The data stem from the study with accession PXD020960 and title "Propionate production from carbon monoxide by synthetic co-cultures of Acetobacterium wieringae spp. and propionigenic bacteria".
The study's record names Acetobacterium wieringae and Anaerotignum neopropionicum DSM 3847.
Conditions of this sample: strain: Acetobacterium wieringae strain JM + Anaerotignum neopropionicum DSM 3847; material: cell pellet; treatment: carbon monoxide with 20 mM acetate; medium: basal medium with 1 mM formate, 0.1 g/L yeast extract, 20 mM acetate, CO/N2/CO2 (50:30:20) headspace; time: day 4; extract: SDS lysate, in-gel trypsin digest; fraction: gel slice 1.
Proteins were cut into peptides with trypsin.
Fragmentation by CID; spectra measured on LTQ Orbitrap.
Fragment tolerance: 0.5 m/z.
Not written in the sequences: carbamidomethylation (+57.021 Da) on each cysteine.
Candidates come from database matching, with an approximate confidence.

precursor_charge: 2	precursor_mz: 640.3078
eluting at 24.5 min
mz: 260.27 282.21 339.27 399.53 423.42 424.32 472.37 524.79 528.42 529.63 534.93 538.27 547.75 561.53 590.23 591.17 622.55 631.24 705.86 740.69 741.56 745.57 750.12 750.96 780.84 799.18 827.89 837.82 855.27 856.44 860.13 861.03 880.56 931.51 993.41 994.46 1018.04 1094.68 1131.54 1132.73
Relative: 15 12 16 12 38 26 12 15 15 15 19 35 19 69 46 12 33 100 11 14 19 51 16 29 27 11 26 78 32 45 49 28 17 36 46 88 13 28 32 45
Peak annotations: 745.57: y6, 860.13: y7 +D, 931.51: y8 +A, 1094.68: y9 +Y, 547.75: y9 2+, 631.24: parent-H2O 2+, 861.03: y7 13C
Possible sequences:
1) GQYADPCSIIR [90%]
PTMs: only the fixed ones
Molecular formula: C54H86N16O18S
Mass error: -1.3 ppm
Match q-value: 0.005
Precursor neutral mass: 1278.601 Da
Residues the ladder does not order: G1-Q2, P6-R11